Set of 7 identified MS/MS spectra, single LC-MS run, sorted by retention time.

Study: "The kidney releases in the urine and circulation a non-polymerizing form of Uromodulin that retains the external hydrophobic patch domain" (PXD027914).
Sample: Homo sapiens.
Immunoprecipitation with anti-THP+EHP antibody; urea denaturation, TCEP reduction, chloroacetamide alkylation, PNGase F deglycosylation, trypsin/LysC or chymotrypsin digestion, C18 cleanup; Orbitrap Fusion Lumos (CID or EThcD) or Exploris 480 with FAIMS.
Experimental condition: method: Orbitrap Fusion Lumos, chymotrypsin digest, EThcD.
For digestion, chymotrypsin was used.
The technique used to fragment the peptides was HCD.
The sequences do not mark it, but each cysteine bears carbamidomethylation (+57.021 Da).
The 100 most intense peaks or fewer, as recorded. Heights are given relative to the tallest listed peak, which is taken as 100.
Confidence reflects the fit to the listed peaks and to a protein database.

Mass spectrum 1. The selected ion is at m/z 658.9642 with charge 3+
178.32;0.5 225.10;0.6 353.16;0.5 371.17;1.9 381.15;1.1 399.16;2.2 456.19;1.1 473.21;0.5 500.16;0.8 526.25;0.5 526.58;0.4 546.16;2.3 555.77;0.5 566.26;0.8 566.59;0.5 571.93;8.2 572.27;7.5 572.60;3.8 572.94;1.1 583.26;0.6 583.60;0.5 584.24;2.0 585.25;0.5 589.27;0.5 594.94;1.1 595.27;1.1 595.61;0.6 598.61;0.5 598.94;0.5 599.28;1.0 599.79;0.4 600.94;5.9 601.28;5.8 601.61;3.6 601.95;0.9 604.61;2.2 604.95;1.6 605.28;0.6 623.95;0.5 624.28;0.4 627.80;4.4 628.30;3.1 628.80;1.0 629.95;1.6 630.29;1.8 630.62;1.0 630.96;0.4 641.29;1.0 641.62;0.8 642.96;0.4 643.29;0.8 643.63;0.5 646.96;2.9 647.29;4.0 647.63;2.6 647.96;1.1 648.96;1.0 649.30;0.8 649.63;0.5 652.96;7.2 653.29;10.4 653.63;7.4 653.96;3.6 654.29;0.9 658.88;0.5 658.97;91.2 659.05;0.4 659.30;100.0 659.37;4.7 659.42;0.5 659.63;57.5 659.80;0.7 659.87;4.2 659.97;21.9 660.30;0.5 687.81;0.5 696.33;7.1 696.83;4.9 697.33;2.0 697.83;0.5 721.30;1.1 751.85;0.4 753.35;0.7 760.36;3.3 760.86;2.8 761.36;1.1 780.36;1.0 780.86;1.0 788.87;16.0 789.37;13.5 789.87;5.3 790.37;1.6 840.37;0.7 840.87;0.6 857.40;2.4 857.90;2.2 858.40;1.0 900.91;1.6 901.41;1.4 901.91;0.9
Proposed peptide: SSSHGQHGSGSGRSSSRGPY (99%)
Theoretical neutral mass: 1973.8688 Da
Matched intensity: 91%
Bond coverage: 10 of 19
Cleavage: one end was not made by the enzyme
Annotation: 225.10 is int SH, 371.17 is a4, 381.15 is b4-H2O, 399.16 is b4, 456.19 is b5, 555.77 is y11^2, 571.93 is y17^3, 572.27 is y17^3+i, 572.60 is y17^3+2i, 572.94 is y17^3+3i, 584.24 is b6, 585.25 is b6+i, 599.28 is y12^2, 599.79 is y12^2+i, 600.94 is y18^3, 601.28 is y18^3+i, 601.61 is y18^3+2i, 601.95 is y18^3+3i, 627.80 is y13^2, 628.30 is y13^2+i, 628.80 is y13^2+2i, 629.95 is y19^3, 630.29 is y19^3+i, 630.62 is y19^3+2i, 630.96 is y19^3+3i, 652.96 is precursor-H2O^3, 653.29 is precursor-NH3^3, 653.63 is precursor-NH3^3+i, 653.96 is precursor-NH3^3+2i, 654.29 is precursor-NH3^3+3i, 658.97 is precursor^3, 659.30 is precursor^3+i, 659.63 is precursor^3+2i, 659.97 is precursor^3+3i, 687.81 is y14-NH3^2, 696.33 is y14^2, 696.83 is y14^2+i, 697.33 is y14^2+2i, 697.83 is y14^2+3i, 721.30 is b7, 751.85 is y15-NH3^2, 753.35 is y7, 760.36 is y15^2, 760.86 is y15^2+i, 761.36 is y15^2+2i, 780.36 is y16-NH3^2, 780.86 is y16-NH3^2+i, 788.87 is y16^2, 789.37 is y16^2+i, 789.87 is y16^2+2i, 790.37 is y16^2+3i, 840.37 is b18-NH3^2, 840.87 is b18-NH3^2+i, 857.40 is y17^2, 857.90 is y17^2+i, 858.40 is y17^2+2i, 900.91 is y18^2, 901.41 is y18^2+i, 901.91 is y18^2+2i

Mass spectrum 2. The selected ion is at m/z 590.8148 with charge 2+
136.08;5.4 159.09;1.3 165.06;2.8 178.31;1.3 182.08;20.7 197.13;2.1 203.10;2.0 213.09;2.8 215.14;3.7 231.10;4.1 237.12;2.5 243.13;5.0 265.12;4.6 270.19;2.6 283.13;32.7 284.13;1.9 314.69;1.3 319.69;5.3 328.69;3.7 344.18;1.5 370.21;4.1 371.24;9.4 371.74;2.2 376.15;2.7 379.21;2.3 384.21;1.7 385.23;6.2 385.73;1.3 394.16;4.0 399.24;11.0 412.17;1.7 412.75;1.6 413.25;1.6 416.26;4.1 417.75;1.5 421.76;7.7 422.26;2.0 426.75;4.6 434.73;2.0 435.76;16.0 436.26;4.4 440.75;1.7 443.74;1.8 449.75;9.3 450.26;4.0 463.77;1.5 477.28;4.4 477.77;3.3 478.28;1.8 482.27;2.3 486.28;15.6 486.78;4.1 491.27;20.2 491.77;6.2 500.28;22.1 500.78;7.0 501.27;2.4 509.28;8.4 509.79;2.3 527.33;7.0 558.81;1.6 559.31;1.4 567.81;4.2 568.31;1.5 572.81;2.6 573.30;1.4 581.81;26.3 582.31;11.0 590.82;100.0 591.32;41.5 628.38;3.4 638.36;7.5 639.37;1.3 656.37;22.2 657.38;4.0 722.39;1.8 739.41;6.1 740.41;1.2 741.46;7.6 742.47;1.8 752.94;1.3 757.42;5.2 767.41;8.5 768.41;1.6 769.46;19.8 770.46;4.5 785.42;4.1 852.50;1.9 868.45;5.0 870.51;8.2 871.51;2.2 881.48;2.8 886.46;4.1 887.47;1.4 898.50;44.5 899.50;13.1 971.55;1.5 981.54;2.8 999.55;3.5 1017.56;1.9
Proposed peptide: RLEKEIETY (99%)
Theoretical neutral mass: 1179.6136 Da
Matched intensity: 74%
Bond coverage: 7 of 8
Cleavage: one end was not made by the enzyme
Annotation: 136.08 is imm Y, 182.08 is y1, 203.10 is int ET-CO, 213.09 is int ET-H2O, 215.14 is int LE-CO, 231.10 is int ET, 243.13 is int LE, 265.12 is y2-H2O, 270.19 is b2, 283.13 is y2, 284.13 is y2+i, 319.69 is b5-H2O^2, 328.69 is b5^2, 344.18 is int IET, 385.23 is b6^2, 385.73 is b6^2+i, 394.16 is y3-H2O, 399.24 is b3, 412.17 is y3, 440.75 is b7-H2O^2, 449.75 is b7^2, 450.26 is b7^2+i, 491.27 is b8-H2O^2, 491.77 is b8-H2O^2+i, 500.28 is b8^2, 500.78 is b8^2+i, 527.33 is b4, 581.81 is precursor-H2O^2, 582.31 is precursor-H2O^2+i, 590.82 is precursor^2, 591.32 is precursor^2+i, 628.38 is a5, 638.36 is b5-H2O, 639.37 is b5-H2O+i, 656.37 is b5, 657.38 is b5+i, 741.46 is a6, 742.47 is a6+i, 769.46 is b6, 770.46 is b6+i, 870.51 is a7, 871.51 is a7+i, 881.48 is b7-NH3, 898.50 is b7, 899.50 is b7+i, 971.55 is a8, 981.54 is b8-H2O, 999.55 is b8

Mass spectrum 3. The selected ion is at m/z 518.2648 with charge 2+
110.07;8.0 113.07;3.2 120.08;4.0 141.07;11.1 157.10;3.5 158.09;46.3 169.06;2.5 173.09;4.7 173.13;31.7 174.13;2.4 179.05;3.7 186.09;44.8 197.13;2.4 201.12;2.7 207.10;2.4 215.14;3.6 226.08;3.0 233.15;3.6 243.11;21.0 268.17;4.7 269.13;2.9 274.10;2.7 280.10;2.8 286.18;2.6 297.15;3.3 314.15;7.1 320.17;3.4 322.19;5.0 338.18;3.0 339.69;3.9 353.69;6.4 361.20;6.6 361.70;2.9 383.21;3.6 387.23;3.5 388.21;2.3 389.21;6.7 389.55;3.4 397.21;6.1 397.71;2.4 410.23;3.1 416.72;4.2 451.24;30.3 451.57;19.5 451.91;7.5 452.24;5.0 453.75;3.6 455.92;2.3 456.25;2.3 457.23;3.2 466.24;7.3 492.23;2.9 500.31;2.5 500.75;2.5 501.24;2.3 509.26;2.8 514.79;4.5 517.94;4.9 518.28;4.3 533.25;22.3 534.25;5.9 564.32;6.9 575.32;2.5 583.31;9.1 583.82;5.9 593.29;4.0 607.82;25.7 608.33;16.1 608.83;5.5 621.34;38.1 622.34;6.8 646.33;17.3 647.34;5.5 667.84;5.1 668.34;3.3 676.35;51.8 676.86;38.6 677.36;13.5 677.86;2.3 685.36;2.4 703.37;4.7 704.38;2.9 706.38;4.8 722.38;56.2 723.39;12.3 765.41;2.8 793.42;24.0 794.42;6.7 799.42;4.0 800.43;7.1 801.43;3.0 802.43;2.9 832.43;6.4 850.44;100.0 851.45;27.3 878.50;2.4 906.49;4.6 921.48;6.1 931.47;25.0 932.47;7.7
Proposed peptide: NAGATGLERF (99%)
Theoretical neutral mass: 1034.5145 Da
Matched intensity: 44%
Bond coverage: 7 of 9
Cleavage: one end was not made by the enzyme
Annotation: 120.08 is imm F, 158.09 is a2, 169.06 is b2-NH3, 173.09 is int AT, 186.09 is b2, 226.08 is b3-NH3, 243.11 is b3, 314.15 is b4, 322.19 is y2, 361.70 is y6^2, 388.21 is y7-H2O^2, 416.72 is y8-H2O^2, 456.25 is int GLER, 509.26 is precursor-H2O^2, 564.32 is y4, 621.34 is y5, 622.34 is y5+i, 722.38 is y6, 723.39 is y6+i, 793.42 is y7, 794.42 is y7+i, 832.43 is y8-H2O, 850.44 is y8, 851.45 is y8+i, 921.48 is y9

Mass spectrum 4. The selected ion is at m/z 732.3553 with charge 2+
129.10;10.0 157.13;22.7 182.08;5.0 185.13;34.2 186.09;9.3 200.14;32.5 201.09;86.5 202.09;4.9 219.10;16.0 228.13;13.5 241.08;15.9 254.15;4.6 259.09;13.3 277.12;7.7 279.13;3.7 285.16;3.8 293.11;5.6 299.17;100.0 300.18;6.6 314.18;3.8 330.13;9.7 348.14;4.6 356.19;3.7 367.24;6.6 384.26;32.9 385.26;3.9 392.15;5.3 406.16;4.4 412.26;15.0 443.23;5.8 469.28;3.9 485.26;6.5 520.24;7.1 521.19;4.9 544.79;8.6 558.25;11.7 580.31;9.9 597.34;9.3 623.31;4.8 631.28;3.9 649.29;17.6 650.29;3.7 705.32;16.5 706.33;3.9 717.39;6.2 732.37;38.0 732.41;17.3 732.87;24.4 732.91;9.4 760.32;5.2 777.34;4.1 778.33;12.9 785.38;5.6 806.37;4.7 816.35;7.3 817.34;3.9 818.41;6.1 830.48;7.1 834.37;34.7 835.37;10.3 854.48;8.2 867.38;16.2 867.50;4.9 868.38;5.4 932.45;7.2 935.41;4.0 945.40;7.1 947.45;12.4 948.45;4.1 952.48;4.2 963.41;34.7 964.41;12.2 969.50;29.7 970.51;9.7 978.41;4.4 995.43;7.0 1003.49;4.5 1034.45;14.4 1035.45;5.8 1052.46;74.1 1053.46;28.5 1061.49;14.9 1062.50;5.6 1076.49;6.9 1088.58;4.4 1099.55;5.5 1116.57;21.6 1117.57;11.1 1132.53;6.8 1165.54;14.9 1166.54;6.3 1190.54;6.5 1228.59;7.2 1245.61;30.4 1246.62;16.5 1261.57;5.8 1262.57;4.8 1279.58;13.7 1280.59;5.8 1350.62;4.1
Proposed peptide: LANIGQKEDFEEA (99%)
Theoretical neutral mass: 1462.6940 Da
Matched intensity: 67%
Bond coverage: 10 of 12
Cleavage: one end was not made by the enzyme
Annotation: 157.13 is a2, 185.13 is b2, 186.09 is int AN, 200.14 is int NI-CO, 201.09 is y2-H2O, 202.09 is y2-H2O+i, 219.10 is y2, 228.13 is int NI, 241.08 is int EE-H2O, 259.09 is int EE, 277.12 is int FE, 285.16 is int NIG, 299.17 is b3, 300.18 is b3+i, 314.18 is int GQK, 330.13 is y3-H2O, 348.14 is y3, 356.19 is int ANIG, 384.26 is a4, 385.26 is a4+i, 392.15 is int EDF, 406.16 is int FEE, 412.26 is b4, 443.23 is int GQKE, 469.28 is b5, 485.26 is b9^2, 520.24 is int KEDF, 521.19 is int EDFE, 580.31 is b6-NH3, 597.34 is b6, 623.31 is b11^2, 854.48 is b8, 867.38 is y7, 868.38 is y7+i, 952.48 is b9-NH3, 969.50 is b9, 970.51 is b9+i, 978.41 is y8-NH3, 995.43 is y8, 1034.45 is y9-H2O, 1035.45 is y9-H2O+i, 1052.46 is y9, 1053.46 is y9+i, 1088.58 is a10, 1099.55 is b10-NH3, 1116.57 is b10, 1117.57 is b10+i, 1165.54 is y10, 1166.54 is y10+i, 1228.59 is b11-NH3, 1245.61 is b11, 1246.62 is b11+i, 1261.57 is y11-H2O, 1262.57 is y11-H2O+i, 1279.58 is y11, 1280.59 is y11+i, 1350.62 is y12

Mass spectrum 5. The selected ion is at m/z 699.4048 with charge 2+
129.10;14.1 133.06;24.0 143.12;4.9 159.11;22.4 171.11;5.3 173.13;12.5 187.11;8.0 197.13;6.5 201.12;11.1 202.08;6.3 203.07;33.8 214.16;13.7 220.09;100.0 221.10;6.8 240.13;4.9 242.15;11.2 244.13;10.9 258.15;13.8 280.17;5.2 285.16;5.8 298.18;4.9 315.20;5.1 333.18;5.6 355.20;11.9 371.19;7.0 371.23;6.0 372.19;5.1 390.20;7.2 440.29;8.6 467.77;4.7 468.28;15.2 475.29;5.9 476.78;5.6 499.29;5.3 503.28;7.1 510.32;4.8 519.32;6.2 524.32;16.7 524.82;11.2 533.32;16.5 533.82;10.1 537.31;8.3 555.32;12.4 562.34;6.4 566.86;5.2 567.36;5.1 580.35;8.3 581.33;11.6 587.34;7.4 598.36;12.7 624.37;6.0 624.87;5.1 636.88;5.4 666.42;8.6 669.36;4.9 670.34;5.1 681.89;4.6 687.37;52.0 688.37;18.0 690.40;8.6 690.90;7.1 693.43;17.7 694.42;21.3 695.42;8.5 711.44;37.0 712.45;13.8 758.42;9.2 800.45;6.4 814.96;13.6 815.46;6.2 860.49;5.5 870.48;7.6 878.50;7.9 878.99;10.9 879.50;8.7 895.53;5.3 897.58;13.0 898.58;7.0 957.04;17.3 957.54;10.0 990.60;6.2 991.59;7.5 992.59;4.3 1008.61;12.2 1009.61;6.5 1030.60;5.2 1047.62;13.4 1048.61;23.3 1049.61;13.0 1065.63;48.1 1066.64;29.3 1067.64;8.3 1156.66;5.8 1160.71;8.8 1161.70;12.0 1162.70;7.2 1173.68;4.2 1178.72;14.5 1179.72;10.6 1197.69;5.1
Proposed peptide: QLEKVLPSLGISN (99%)
Theoretical neutral mass: 1396.7926 Da
Matched intensity: 76%
Bond coverage: 10 of 12
Cleavage: one end was not made by the enzyme
Annotation: 133.06 is y1, 143.12 is int LG-CO, 171.11 is int LG, 173.13 is int SL-CO, 201.12 is int SL, 202.08 is y2-H2O, 203.07 is y2-NH3, 214.16 is a2, 220.09 is y2, 221.10 is y2+i, 240.13 is int EK-H2O, 242.15 is b2, 258.15 is int EK, 280.17 is int LPS-H2O, 298.18 is int LPS, 333.18 is y3, 355.20 is int PSLG, 371.19 is b3, 371.23 is int LEK, 372.19 is y4-H2O, 390.20 is y4, 468.28 is int PSLGI, 499.29 is b4, 503.28 is y5, 524.32 is b10-H2O^2, 524.82 is b10-H2O^2+i, 533.32 is b10^2, 533.82 is b10^2+i, 555.32 is int PSLGIS, 580.35 is b5-H2O, 581.33 is b5-NH3, 598.36 is b5, 624.37 is b12-H2O^2, 624.87 is b12-H2O^2+i, 669.36 is y7-H2O, 670.34 is y7-NH3, 687.37 is y7, 688.37 is y7+i, 690.40 is precursor-H2O^2, 690.90 is precursor-H2O^2+i, 693.43 is b6-H2O, 694.42 is b6-NH3, 695.42 is b6-NH3+i, 711.44 is b6, 712.45 is b6+i, 800.45 is y8, 878.50 is b8-NH3, 895.53 is b8, 990.60 is b9-H2O, 991.59 is b9-NH3, 992.59 is b9-NH3+i, 1008.61 is b9, 1009.61 is b9+i, 1047.62 is b10-H2O, 1048.61 is b10-NH3, 1049.61 is b10-NH3+i, 1065.63 is b10, 1066.64 is b10+i, 1067.64 is b10+2i, 1156.66 is y11, 1160.71 is b11-H2O, 1161.70 is b11-NH3, 1162.70 is b11-NH3+i, 1178.72 is b11, 1179.72 is b11+i

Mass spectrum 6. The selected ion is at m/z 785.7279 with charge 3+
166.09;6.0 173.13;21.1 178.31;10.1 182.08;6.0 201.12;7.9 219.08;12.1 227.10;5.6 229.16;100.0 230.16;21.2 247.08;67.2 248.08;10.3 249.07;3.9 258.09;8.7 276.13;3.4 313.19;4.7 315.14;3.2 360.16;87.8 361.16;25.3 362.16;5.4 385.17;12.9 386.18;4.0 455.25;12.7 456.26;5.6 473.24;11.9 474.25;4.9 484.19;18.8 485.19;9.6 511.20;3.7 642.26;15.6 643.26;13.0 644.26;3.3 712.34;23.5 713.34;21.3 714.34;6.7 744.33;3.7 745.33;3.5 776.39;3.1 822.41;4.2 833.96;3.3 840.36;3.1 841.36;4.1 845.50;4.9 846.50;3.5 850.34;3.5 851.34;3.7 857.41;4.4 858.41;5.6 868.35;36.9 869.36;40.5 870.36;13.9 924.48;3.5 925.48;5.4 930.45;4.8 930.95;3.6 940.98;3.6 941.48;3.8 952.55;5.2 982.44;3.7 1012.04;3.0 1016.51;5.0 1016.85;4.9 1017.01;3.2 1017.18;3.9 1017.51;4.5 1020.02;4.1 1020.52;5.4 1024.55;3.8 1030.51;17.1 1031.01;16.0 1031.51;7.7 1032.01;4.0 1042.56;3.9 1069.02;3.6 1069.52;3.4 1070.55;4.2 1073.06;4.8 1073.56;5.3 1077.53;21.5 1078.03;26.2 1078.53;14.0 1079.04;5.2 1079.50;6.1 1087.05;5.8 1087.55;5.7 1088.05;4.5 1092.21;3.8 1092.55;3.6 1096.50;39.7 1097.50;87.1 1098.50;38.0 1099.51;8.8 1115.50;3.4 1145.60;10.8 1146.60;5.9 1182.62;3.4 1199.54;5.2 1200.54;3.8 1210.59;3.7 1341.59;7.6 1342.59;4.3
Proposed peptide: TVDSAIARDLIDFDDRQQIY via the M+1 peak (90%)
Theoretical neutral mass: 2353.1550 Da
Matched intensity: 19%
Bond coverage: 8 of 19
Annotation: 173.13 is a2, 182.08 is y1, 201.12 is b2, 385.17 is b4-H2O, 386.18 is b4-H2O+i, 822.41 is y6, 940.98 is y15^2, 941.48 is y15^2+i, 1020.02 is y17^2, 1020.52 is y17^2+i, 1024.55 is b10-H2O, 1030.51 is b18^2, 1031.01 is b18^2+i, 1031.51 is b18^2+2i, 1032.01 is b18^2+3i, 1042.56 is b10, 1069.02 is y18-NH3^2, 1069.52 is y18-NH3^2+i, 1077.53 is y18^2, 1078.03 is y18^2+i, 1078.53 is y18^2+2i, 1079.04 is y18^2+3i, 1087.05 is b19^2, 1087.55 is b19^2+i, 1088.05 is b19^2+2i, 1199.54 is y9, 1200.54 is y9+i

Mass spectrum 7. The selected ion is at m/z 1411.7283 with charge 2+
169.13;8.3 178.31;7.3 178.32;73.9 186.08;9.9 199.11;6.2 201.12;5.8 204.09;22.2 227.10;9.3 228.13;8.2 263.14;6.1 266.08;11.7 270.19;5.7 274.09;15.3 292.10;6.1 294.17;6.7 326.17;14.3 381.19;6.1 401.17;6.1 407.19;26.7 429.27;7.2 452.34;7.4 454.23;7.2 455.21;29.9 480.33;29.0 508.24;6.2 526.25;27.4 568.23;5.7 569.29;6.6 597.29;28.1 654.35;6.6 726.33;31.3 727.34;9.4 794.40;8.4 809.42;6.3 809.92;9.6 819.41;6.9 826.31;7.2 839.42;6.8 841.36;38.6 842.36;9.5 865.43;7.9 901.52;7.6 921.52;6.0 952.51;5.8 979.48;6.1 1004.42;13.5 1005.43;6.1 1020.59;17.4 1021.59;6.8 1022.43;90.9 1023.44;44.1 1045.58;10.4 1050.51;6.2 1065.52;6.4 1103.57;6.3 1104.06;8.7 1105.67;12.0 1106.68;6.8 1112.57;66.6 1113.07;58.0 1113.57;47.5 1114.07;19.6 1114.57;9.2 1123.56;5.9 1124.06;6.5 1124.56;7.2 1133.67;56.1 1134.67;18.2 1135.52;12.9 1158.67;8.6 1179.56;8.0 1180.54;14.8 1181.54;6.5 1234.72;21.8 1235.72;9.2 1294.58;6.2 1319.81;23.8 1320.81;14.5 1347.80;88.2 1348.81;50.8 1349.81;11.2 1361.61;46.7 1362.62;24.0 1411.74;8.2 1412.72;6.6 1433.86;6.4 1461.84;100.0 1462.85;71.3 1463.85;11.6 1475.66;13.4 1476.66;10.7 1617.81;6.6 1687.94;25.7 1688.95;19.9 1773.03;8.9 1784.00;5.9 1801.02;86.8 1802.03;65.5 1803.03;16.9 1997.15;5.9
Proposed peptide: RLPIPESQVITINPELPVEEAAEDY (99%)
Theoretical neutral mass: 2821.4386 Da
Matched intensity: 64%
Bond coverage: 12 of 24
Cleavage: one end was not made by the enzyme
Annotation: 199.11 is int PE-CO, 227.10 is int PE, 228.13 is int QV, 270.19 is b2, 326.17 is int PVE, 401.17 is int EEAA, 452.34 is a4, 454.23 is int INPE, 455.21 is int PVEE, 480.33 is b4, 526.25 is int PVEEA, 568.23 is y5, 597.29 is int PVEEAA, 654.35 is int PESQVI, 826.31 is y7, 921.52 is b8, 1004.42 is y9-H2O, 1005.43 is y9-H2O+i, 1020.59 is b9, 1021.59 is b9+i, 1022.43 is y9, 1023.44 is y9+i, 1105.67 is a10, 1106.68 is a10+i, 1133.67 is b10, 1134.67 is b10+i, 1135.52 is y10, 1234.72 is b11, 1235.72 is b11+i, 1319.81 is a12, 1320.81 is a12+i, 1347.80 is b12, 1348.81 is b12+i, 1349.81 is b12+2i, 1361.61 is y12, 1362.62 is y12+i, 1433.86 is a13, 1461.84 is b13, 1462.85 is b13+i, 1463.85 is b13+2i, 1475.66 is y13, 1476.66 is y13+i, 1687.94 is b15, 1688.95 is b15+i, 1773.03 is a16, 1784.00 is b16-NH3, 1801.02 is b16, 1802.03 is b16+i, 1803.03 is b16+2i, 1997.15 is b18